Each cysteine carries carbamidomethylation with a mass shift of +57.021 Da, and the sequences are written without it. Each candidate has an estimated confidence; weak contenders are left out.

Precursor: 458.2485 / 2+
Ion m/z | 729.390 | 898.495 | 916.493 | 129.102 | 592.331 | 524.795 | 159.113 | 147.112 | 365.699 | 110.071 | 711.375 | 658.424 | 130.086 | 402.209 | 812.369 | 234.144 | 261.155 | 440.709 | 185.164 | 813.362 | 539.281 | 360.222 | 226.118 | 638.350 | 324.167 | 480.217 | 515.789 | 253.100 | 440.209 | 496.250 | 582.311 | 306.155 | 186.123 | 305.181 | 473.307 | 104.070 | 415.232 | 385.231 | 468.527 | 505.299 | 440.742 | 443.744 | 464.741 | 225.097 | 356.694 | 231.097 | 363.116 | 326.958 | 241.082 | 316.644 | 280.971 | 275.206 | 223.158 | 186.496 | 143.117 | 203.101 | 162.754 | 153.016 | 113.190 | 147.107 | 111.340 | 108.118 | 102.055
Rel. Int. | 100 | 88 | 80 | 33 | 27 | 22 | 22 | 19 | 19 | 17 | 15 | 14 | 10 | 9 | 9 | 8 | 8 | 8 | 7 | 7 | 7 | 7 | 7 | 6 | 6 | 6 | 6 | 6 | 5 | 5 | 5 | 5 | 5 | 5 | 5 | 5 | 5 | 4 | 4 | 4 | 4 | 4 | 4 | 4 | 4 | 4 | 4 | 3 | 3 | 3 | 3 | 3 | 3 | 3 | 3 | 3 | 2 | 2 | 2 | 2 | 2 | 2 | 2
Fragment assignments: 147.112 -> y1, 234.144 -> y2, 305.181 -> y3, 505.299 -> y5, 592.331 -> y6, 729.390 -> y7, 324.167 -> b3, 129.102 -> y1-H2O, 130.086 -> y1-NH3, 711.375 -> y7-H2O, 480.217 -> b5-H2O, 159.113 -> a2, 110.071 -> imm. H
Proposed peptide: SVHSSLASK
P(correct): 99%
Modifications: none
Formula: C38H66N12O14
Theoretical neutral mass: 914.4821 Da
Error: +0.3 ppm
Matched intensity: 39%
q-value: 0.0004

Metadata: The sample comes from Homo sapiens. Recorded for this sample: strain: Jurkat; material: cells; health: T-cell acute lymphoblastic leukemia; treatment: lysis with sodium deoxycholate; dose: 0.25% (w/v); extract: HLA class I immunoprecipitation (W6/32); fraction: pooled even fractions. Peptides analyzed as is, no protease digest. Instrument for these spectra: Orbitrap Fusion Lumos.